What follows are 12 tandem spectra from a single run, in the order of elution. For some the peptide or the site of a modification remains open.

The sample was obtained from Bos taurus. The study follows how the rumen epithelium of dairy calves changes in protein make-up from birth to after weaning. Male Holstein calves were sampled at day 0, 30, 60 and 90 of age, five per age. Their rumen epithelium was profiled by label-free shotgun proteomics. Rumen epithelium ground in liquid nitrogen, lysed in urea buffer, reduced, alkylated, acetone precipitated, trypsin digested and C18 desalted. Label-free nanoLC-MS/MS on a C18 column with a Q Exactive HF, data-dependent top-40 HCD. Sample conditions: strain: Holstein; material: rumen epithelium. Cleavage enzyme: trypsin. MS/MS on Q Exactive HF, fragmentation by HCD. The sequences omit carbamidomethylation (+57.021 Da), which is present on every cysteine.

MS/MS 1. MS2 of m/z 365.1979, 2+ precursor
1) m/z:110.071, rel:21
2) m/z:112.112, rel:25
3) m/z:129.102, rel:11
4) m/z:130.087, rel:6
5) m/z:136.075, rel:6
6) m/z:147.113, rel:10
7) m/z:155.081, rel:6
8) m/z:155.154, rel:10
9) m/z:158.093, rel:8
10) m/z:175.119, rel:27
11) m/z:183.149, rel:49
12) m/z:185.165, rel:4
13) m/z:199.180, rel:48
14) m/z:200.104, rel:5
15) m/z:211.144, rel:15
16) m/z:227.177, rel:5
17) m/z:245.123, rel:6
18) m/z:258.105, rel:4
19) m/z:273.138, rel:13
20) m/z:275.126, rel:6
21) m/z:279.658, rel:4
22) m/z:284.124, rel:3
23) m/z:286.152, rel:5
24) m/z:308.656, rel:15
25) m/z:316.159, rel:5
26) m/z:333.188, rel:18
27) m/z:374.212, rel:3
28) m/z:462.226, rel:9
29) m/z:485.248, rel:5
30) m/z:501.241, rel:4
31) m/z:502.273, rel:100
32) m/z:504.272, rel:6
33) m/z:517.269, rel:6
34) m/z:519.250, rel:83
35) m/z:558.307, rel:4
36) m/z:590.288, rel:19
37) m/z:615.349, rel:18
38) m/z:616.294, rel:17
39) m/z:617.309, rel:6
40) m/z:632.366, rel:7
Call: [+26.0157]-IAGEASR 80%
Neutral mass: 728.381 Da
Interpreted peaks:
| m/z | ion |
|---|---|
| 175.119 | y1 |
| 333.188 | y3 |
| 462.226 | y4 |
| 519.250 | y5 |
| 590.288 | y6 |
| 211.144 | b2 |
| 158.093 | y1-17 |
| 245.123 | y2-17 |
| 316.159 | y3-17 |
| 501.241 | y5-18 |
| 112.112 | a1 |
| 183.149 | a2 |

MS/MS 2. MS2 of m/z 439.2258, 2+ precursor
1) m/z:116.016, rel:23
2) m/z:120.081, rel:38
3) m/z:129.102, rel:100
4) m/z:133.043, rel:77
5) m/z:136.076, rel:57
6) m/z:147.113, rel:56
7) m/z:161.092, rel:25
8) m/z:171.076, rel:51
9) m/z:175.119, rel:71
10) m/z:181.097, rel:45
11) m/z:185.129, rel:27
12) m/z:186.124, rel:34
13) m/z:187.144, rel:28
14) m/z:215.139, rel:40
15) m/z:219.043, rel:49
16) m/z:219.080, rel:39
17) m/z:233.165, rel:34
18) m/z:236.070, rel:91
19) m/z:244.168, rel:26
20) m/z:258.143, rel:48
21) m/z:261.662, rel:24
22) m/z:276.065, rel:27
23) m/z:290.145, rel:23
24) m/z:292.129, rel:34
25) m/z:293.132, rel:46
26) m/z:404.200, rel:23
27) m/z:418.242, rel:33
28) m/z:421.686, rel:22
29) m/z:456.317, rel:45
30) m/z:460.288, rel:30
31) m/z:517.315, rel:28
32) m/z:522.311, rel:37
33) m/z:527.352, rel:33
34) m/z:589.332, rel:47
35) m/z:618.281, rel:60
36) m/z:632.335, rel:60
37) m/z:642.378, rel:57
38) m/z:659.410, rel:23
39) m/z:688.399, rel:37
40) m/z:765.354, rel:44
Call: KITIADCG 60%
Neutral mass: 876.437 Da
Interpreted peaks:
| m/z | ion |
|---|---|
| 236.070 | y2 |
| 456.317 | b4 |
| 527.352 | b5 |
| 642.378 | b6 |
| 133.043 | Imm-C(cam) |

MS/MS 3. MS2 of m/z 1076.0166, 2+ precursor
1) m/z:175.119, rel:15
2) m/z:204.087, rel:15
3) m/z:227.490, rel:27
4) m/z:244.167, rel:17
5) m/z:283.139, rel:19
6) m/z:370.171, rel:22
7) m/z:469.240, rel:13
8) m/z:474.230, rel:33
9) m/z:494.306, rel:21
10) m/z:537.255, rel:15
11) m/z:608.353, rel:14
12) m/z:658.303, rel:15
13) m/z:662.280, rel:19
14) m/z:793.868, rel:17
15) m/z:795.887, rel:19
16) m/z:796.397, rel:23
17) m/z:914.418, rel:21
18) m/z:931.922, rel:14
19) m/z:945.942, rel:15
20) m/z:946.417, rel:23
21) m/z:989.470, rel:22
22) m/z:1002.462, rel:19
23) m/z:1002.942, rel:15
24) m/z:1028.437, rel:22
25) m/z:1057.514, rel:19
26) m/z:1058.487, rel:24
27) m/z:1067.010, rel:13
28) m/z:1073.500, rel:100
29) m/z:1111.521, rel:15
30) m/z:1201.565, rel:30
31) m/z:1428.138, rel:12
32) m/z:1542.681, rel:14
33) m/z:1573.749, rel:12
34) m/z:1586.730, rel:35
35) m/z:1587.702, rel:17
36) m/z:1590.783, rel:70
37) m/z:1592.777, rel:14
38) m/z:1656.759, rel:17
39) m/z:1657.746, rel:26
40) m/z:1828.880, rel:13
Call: ATQCVPQEEIRDDNPHLK picked at isotope +1 90%
Organism: Bos taurus; Neutral mass: 2150.019 Da (M+1 peak)
Interpreted peaks:
| m/z | ion |
|---|---|
| 494.306 | y4 |
| 608.353 | y5 |
| 1590.783 | y13 |
| 795.887 | y13(2+) |
| 989.470 | y16(2+) |
| 914.418 | b8 |
| 1542.681 | b13 |
| 1656.759 | b14 |
| 945.942 | b16(2+) |
| 1002.462 | b17(2+) |
| 1573.749 | y13-17 |
| 283.139 | b3-18 |
| 1067.010 | parent-17(2+) |

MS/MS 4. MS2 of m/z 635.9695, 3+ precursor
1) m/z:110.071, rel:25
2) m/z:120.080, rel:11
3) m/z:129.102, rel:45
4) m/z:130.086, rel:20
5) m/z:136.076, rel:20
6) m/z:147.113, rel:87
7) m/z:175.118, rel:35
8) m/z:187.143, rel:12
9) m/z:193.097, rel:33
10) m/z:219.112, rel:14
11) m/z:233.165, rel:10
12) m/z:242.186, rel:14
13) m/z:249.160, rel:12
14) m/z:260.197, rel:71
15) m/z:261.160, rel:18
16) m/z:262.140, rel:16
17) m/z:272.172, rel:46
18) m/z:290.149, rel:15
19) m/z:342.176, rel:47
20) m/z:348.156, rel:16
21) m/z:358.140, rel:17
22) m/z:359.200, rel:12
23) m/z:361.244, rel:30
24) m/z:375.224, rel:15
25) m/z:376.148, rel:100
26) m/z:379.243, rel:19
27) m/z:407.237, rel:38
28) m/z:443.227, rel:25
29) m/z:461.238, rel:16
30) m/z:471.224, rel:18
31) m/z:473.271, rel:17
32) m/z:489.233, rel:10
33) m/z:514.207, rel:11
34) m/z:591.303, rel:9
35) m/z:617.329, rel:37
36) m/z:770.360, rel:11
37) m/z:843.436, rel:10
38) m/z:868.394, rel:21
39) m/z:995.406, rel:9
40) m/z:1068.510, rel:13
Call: QPCQPPPQEPCIPQTK picked at isotope +1 80%
Neutral mass: 1904.887 Da (M+1 peak)
Interpreted peaks:
| m/z | ion |
|---|---|
| 147.113 | y1 |
| 473.271 | y4 |
| 843.436 | y7 |
| 514.207 | b4 |
| 129.102 | y1-18 |
| 130.086 | y1-17 |

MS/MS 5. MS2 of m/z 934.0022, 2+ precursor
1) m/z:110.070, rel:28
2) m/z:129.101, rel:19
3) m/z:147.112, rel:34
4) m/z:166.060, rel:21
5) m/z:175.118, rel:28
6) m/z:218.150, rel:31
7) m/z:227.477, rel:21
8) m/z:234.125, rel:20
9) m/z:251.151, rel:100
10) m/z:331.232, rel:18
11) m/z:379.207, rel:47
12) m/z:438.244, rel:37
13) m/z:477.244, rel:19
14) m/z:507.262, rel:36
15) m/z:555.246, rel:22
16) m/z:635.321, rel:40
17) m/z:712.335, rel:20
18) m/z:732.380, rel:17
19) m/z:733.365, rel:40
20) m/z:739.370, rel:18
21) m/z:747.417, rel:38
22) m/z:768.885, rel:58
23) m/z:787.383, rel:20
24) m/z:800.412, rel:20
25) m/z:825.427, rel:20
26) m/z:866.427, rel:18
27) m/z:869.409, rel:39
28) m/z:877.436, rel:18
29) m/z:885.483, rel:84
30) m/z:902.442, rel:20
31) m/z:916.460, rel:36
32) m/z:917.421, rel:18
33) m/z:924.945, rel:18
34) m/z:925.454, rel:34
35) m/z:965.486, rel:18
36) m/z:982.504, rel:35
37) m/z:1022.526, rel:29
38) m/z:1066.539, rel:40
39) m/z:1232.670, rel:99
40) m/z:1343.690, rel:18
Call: LHQQQPLHPEWAALAK 99%
Organism: Bos taurus; Neutral mass: 1865.990 Da
Interpreted peaks:
| m/z | ion |
|---|---|
| 147.112 | y1 |
| 218.150 | y2 |
| 331.232 | y3 |
| 885.483 | y8 |
| 1022.526 | y9 |
| 1232.670 | y11 |
| 251.151 | b2 |
| 379.207 | b3 |
| 507.262 | b4 |
| 635.321 | b5 |
| 732.380 | b6 |
| 982.504 | b8 |
| 733.365 | b12(2+) |
| 768.885 | b13(2+) |
| 825.427 | b14(2+) |
| 129.101 | y1-18 |
| 1343.690 | y12-17 |
| 800.412 | y14-17(2+) |
| 965.486 | b8-17 |
| 477.244 | int(LHPE) |
| 110.070 | Imm-H |

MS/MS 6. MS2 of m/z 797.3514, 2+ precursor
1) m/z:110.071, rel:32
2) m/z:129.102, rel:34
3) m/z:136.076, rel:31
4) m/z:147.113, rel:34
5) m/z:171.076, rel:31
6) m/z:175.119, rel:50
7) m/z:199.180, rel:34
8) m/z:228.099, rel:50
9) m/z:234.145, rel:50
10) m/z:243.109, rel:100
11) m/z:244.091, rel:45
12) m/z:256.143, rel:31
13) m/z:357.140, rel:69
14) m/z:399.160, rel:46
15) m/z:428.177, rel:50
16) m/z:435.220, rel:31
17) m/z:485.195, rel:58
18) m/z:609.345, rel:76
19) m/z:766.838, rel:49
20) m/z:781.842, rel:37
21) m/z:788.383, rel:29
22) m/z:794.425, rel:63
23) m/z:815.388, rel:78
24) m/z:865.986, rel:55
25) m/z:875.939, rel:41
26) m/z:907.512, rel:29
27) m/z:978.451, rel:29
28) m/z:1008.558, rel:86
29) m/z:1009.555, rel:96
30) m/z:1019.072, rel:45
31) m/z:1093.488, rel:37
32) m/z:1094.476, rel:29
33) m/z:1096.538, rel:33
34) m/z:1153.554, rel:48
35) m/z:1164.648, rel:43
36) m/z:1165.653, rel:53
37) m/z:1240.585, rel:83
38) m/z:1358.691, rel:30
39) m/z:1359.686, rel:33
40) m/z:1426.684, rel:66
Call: TDPWDYPENQEAK picked at isotope +1 90%
Organism: Bos taurus; Neutral mass: 1592.688 Da (M+1 peak)
Interpreted peaks:
| m/z | ion |
|---|---|
| 147.113 | y1 |
| 815.388 | y7 |
| 978.451 | y8 |
| 1093.488 | y9 |
| 129.102 | y1-18 |
| 136.076 | Imm-Y |

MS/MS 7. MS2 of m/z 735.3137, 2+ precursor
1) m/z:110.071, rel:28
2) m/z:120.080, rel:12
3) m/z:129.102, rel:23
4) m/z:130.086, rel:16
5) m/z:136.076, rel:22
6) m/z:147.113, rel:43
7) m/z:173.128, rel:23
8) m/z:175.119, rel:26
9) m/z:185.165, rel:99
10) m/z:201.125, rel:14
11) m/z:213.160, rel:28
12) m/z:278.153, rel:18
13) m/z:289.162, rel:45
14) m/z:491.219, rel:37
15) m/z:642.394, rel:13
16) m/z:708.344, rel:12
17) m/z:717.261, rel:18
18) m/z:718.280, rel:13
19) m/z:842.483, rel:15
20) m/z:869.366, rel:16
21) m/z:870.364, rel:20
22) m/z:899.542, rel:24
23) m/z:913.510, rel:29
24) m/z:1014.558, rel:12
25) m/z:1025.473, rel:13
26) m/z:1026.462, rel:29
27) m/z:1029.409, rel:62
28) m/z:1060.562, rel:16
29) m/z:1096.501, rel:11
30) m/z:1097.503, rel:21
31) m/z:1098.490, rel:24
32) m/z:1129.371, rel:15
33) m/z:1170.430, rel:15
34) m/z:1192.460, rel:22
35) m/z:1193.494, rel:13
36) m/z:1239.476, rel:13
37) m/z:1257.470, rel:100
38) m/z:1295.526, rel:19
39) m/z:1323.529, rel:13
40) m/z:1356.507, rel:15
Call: LVSSENFDDYMK and a sodium ion in place of a proton (+21.982 Da), position not fixed by the fragments 40%
Neutral mass: 1468.613 Da
Interpreted peaks:
| m/z | ion |
|---|---|
| 147.113 | y1 |
| 278.153 | y2 |
| 1170.430 | y9 |
| 1257.470 | y10 |
| 213.160 | b2 |
| 1029.409 | b9 |
| 1192.460 | b10 |
| 1323.529 | b11 |
| 129.102 | y1-18 |
| 130.086 | y1-17 |
| 1239.476 | y10-18 |
| 185.165 | a2 |
| 1295.526 | a11 |
| 120.080 | Imm-F |
| 136.076 | Imm-Y |

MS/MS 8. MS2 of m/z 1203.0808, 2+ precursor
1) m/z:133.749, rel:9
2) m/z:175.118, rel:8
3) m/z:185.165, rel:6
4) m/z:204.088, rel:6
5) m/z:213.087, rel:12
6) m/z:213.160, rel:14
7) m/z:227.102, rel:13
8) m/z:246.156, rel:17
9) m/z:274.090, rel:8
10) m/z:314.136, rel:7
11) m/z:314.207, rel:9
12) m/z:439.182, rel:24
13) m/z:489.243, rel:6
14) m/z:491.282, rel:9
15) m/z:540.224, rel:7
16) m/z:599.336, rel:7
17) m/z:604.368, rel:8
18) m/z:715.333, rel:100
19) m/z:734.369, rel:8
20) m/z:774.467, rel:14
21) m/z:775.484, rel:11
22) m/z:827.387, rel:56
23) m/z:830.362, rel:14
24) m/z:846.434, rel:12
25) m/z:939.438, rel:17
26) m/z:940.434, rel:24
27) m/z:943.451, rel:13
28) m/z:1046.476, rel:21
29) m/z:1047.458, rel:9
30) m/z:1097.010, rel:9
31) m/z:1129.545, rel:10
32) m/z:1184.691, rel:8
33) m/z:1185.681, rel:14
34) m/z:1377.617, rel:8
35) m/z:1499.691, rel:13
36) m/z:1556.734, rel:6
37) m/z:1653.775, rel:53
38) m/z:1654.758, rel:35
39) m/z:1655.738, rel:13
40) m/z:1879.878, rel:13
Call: VLTPDPEPGPGSESVLDPEQDAR 75%
Neutral mass: 2404.147 Da
Interpreted peaks:
| m/z | ion |
|---|---|
| 175.118 | y1 |
| 246.156 | y2 |
| 489.243 | y4 |
| 715.333 | y6 |
| 830.362 | y7 |
| 943.451 | y8 |
| 1129.545 | y10 |
| 1499.691 | y14 |
| 1556.734 | y15 |
| 1653.775 | y16 |
| 827.387 | y16(2+) |
| 1879.878 | y18 |
| 940.434 | y18(2+) |
| 1046.476 | y20(2+) |
| 1097.010 | y21(2+) |
| 213.160 | b2 |
| 314.207 | b3 |
| 734.369 | b7-18 |
| 185.165 | a2 |
| 213.087 | int(PD) |
| 227.102 | int(PE) |
| 314.136 | int(TPD) |
| 439.182 | int(PDPE) |

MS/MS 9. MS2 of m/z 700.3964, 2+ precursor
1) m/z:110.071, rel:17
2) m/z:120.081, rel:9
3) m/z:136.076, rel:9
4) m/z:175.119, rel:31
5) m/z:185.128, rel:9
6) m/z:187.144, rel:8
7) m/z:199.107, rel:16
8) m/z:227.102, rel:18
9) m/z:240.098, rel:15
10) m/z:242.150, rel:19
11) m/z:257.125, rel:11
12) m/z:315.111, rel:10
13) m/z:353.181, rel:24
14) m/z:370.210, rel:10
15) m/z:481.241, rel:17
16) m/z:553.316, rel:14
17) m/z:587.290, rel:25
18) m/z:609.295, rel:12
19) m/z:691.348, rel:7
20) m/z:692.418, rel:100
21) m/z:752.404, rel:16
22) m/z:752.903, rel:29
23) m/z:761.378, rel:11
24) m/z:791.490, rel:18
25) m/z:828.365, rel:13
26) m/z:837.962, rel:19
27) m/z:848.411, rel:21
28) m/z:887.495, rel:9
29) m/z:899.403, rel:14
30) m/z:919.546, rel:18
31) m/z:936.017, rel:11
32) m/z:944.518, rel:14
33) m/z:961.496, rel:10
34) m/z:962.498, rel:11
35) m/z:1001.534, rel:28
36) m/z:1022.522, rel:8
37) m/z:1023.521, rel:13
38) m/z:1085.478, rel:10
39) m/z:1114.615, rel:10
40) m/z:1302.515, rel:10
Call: no reliable match
Neutral mass: 1398.778 Da

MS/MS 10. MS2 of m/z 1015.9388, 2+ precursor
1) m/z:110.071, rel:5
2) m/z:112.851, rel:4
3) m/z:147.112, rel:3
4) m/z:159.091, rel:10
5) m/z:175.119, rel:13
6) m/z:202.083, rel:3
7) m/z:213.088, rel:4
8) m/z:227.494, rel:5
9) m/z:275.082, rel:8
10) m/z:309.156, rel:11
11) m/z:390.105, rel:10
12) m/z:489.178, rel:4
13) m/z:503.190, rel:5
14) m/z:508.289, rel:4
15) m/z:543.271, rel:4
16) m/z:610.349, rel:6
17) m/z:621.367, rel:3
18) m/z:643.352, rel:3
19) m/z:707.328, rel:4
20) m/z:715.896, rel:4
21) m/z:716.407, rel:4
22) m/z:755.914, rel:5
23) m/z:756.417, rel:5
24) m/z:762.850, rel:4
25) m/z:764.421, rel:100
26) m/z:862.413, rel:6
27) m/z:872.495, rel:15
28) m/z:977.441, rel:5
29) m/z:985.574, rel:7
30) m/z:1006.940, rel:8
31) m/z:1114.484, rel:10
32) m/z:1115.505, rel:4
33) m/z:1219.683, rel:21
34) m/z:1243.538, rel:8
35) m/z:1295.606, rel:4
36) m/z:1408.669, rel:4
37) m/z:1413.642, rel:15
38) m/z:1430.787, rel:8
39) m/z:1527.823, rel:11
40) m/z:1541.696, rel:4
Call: NCDVQGLEHDMEEINAR picked at isotope +1 99%
Organism: Bos taurus; Neutral mass: 2029.863 Da (M+1 peak)
Interpreted peaks:
| m/z | ion |
|---|---|
| 175.119 | y1 |
| 862.413 | y7 |
| 977.441 | y8 |
| 1114.484 | y9 |
| 1243.538 | y10 |
| 1413.642 | y12 |
| 707.328 | y12(2+) |
| 1541.696 | y13 |
| 275.082 | b2 |
| 390.105 | b3 |
| 489.178 | b4 |
| 762.850 | y13-17(2+) |
| 1006.940 | parent-17(2+) |
| 503.190 | int(CDVQ) |
| 110.071 | Imm-H |

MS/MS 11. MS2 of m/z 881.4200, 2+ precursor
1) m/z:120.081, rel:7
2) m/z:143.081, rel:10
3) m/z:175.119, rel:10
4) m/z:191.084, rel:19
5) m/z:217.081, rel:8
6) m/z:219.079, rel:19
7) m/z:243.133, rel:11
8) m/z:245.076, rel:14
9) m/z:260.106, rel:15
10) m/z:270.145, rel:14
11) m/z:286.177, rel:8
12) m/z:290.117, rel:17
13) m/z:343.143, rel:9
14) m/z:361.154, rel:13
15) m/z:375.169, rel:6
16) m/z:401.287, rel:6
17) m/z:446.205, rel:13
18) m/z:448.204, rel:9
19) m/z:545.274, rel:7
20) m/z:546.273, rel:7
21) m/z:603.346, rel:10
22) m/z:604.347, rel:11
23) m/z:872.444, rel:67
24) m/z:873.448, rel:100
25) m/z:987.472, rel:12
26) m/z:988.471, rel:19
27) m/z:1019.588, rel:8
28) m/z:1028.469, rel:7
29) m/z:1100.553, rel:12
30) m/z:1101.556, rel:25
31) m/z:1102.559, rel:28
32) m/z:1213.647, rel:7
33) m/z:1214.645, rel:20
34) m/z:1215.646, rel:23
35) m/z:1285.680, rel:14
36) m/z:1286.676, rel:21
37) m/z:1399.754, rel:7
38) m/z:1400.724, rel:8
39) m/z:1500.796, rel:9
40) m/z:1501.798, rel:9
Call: KNYFSELTMELEEK picked at isotope +1 30%; else KN[+0.9840]YFSELTMELEEK 30%
Neutral mass: 1760.825 Da (M+1 peak)
Interpreted peaks for the first candidate:
| m/z | ion |
|---|---|
| 120.081 | Imm-F |

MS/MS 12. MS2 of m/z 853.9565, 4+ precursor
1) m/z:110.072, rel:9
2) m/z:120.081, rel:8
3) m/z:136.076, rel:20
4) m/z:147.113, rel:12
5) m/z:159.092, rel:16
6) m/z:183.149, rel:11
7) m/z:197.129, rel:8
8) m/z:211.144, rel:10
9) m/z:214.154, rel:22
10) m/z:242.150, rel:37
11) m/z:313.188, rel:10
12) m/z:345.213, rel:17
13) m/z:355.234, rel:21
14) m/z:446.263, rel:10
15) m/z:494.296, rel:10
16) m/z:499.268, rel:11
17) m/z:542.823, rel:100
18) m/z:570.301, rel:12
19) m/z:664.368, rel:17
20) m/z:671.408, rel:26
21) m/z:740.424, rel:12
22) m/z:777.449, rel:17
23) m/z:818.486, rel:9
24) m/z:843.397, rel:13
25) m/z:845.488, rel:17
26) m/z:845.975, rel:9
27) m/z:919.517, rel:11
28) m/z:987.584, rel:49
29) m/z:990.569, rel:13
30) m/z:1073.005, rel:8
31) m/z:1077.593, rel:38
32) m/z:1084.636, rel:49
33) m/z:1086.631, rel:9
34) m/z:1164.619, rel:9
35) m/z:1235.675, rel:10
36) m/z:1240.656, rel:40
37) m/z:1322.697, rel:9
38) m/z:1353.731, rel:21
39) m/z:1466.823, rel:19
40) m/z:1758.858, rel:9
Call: LAGAWASDAYSPQGLRPVVSTEAPPIIFATPTK picked at isotope +1 85%
Organism: Bos taurus; Neutral mass: 3411.797 Da (M+1 peak)
Interpreted peaks:
| m/z | ion |
|---|---|
| 147.113 | y1 |
| 345.213 | y3 |
| 446.263 | y4 |
| 664.368 | y6 |
| 777.449 | y7 |
| 987.584 | y9 |
| 494.296 | y9(2+) |
| 1084.636 | y10 |
| 542.823 | y10(2+) |
| 242.150 | b3 |
| 313.188 | b4 |
| 499.268 | b5 |
| 570.301 | b6 |
| 843.397 | b9 |
| 214.154 | a3 |
| 183.149 | int(PI-28) |
| 197.129 | int(PV) |
| 211.144 | int(PI) |
| 120.081 | Imm-F |
| 136.076 | Imm-Y |
| 159.092 | Imm-W |